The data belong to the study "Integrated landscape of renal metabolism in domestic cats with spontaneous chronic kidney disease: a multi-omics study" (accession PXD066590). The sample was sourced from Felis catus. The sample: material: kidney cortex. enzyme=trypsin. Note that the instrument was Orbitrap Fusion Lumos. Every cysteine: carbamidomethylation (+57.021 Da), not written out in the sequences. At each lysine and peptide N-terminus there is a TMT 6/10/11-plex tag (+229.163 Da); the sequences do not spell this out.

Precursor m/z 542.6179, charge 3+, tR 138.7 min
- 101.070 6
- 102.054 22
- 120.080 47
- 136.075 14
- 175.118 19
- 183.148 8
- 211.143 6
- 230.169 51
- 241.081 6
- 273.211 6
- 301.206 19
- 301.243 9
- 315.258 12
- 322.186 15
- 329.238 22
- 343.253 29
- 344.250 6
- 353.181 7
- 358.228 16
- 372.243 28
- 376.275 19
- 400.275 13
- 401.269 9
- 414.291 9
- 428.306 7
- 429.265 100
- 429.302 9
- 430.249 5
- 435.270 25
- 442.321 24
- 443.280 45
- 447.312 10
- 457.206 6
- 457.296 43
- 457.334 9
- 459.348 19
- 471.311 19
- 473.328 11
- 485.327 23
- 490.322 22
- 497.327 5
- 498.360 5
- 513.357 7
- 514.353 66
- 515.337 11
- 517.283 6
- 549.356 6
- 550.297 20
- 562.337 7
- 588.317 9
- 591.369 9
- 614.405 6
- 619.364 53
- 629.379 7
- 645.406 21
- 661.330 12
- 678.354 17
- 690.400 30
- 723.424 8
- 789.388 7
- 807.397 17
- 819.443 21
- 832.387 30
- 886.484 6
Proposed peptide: LFEAEEQDLFR
Confidence: almost certain
Mods: only the fixed ones | Theoretical neutral mass: 1624.8300 Da | Error: +1.2 ppm | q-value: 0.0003 | Protein match: EH domain containing 3 (EHD3, A0ABI7WSP7) | Position in protein: 270-280 | Organism: Felis catus | Neutral mass: 1624.832 Da
Assignments:
101.07: immonium Q
102.05: immonium E
120.08: immonium F
175.12: y_1
230.17: intact tag
315.26: a_1
322.19: y_2
343.25: b_1
435.27: y_3
490.32: b_2
550.30: y_4
591.37: a_3
619.36: b_3
661.33: y_5-NH3
678.35: y_5
690.40: b_4
789.39: y_6-H2O
807.40: y_6
819.44: b_5